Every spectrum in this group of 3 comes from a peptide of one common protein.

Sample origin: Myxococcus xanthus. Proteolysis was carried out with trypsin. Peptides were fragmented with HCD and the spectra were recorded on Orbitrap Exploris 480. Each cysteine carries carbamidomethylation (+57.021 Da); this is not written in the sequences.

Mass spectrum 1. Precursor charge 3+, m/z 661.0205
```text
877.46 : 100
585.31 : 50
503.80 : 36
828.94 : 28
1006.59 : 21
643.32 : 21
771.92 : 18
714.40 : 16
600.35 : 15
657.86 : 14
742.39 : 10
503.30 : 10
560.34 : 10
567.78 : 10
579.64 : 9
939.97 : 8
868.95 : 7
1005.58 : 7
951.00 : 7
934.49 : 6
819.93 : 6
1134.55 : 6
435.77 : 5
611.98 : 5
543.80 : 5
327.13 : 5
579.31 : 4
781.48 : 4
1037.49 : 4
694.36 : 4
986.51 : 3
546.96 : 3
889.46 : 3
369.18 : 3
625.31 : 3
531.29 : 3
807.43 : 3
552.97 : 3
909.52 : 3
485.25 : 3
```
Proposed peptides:
- INPNDLDLTDRVVNINR (99%)
Ion assignments:
* 877.46 = y15++
* 585.31 = y15+++
* 828.94 = y14++
* 771.92 = y13++
* 714.40 = y12++
* 600.35 = y10++
* 657.86 = y11++
* 868.95 = y15-NH3++
* 934.49 = y16++
* 819.93 = y14-H2O++
* 435.77 = y7++
* 543.80 = y9++
* 327.13 = internal PND
* 625.31 = b11-H2O++

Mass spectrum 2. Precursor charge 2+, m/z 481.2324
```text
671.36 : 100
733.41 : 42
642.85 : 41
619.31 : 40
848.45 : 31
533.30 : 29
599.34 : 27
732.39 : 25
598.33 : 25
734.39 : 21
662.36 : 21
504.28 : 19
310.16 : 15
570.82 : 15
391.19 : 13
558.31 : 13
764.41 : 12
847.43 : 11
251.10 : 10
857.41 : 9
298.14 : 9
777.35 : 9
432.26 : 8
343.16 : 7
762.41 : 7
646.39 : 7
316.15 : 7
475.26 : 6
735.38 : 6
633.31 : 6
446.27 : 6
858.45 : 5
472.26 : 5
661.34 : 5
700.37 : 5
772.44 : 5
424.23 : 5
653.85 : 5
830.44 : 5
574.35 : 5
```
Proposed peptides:
- NDLDLTDR (99%)
Ion assignments:
* 619.31 = y5+
* 732.39 = y6+
* 504.28 = y4+
* 310.16 = y5++
* 391.19 = y3+
* 343.16 = b3+

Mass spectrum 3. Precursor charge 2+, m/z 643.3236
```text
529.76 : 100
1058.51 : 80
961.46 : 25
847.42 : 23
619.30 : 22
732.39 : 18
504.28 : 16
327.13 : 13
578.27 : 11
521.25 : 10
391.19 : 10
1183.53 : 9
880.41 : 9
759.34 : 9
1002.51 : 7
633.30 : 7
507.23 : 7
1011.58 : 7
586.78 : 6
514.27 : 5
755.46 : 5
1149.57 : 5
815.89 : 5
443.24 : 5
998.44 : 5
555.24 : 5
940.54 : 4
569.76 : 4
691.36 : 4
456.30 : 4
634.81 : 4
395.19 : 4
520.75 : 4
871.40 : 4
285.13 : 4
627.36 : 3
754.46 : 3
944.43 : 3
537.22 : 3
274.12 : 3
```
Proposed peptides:
- INPNDLDLTDR (99%)
Ion assignments:
* 529.76 = y9++
* 1058.51 = y9+
* 961.46 = y8+
* 847.42 = y7+
* 619.30 = y5+
* 732.39 = y6+
* 504.28 = y4+
* 327.13 = internal PND
* 578.27 = y10-NH3++
* 521.25 = y9-NH3++
* 391.19 = y3+
* 586.78 = y10++
* 555.24 = internal PNDLD
* 634.81 = parent-NH3++
* 520.75 = y9-H2O++
* 944.43 = y8-NH3+

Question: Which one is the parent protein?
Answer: Small ribosomal subunit protein uS5 (rpsE, Q1D758).

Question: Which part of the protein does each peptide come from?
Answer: INPNDLDLTDR (5-15), INPNDLDLTDRVVNINR (5-21), NDLDLTDR (8-15).

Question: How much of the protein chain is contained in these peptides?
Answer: 17 of 173 residues; coverage 10%.